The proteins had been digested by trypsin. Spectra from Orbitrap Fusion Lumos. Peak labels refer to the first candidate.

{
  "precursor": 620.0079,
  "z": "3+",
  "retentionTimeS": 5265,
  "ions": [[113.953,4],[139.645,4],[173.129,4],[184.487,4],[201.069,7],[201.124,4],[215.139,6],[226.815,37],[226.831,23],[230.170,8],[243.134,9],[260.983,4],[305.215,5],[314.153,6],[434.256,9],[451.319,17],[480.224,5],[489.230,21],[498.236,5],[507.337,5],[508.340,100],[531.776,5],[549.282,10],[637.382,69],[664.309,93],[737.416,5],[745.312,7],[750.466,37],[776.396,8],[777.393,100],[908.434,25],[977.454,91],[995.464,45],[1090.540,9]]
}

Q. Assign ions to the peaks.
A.
- y1 +K(tmtpro), 451.319
- y2 +G, 508.340
- y3 +E, 637.382
- y4 +L, 750.466
- b1 +(tmtpro)-E, 434.256
- b2 +D, 549.282
- b3 +D, 664.309
- b4 +L, 777.393
- b5 +M, 908.434
- b6 +S, 995.464
- b6-H2O, 977.454
- b7-H2O, 1090.540
- int(SI-CO), 173.129
- int(SI), 201.124
- int(LE-CO), 215.139
- int(LE), 243.134
- whole tag, 305.215

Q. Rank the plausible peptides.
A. (tmtpro)-EDDLMSILEGK(tmtpro) (99%)

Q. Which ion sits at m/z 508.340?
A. The ion at m/z 508.340 is y2, corresponding to the last 2 residues (GK), charge 1+.

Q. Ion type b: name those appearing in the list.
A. b1, b2, b3, b4, b5 and b6.